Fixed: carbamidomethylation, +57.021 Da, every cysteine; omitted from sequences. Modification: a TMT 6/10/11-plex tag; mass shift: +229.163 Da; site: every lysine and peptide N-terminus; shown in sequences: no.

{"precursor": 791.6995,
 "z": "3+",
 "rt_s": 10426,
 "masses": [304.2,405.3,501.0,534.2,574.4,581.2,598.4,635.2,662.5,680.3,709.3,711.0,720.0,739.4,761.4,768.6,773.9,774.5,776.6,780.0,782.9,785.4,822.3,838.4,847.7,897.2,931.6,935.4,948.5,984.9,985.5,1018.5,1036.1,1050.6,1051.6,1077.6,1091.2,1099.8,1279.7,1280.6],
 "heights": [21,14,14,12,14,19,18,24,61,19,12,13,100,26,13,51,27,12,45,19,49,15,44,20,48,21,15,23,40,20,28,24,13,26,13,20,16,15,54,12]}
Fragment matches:
- 304.2: y2 +ER
- 405.3: y3 +T
- 534.2: y4 +E
- 662.5: y5 +Q
- 822.3: y6 +C
- 935.4: y7 +I
- 1018.5: b7
- 574.4: b8²⁺ +E
- 720.0: b10²⁺ +QY
- 776.6: b11²⁺ +I
- 984.9: b14²⁺ +CQE
- 711.0: b10-H2O²⁺
- 847.7: b12-H2O²⁺
- 1091.2: b16-H2O²⁺
Proposed sequence: LAECDTVEQYICQETER (90%)
Mods: only the fixed ones | Elemental formula: C95[13C]4H158N25[15N]O37S2 | Mass error: -2.5 ppm | Share of listed intensity explained: 43% | Bonds covered: 8 of 16 | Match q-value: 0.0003 | Specificity: one end was not made by the enzyme

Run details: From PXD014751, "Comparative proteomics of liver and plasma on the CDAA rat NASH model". The sample was obtained from Rattus norvegicus. Experimental condition: strain: Han Wistar (RjHan:WI); time: 12 weeks on diet; diet: CDAA and CSAA animals mixed in one TMT plex. Digestion: trypsin. The peptide ions were fragmented by CID; the mass spectrometer was Orbitrap Fusion Lumos. Fragments were measured at unit resolution, so match them within 0.5 m/z.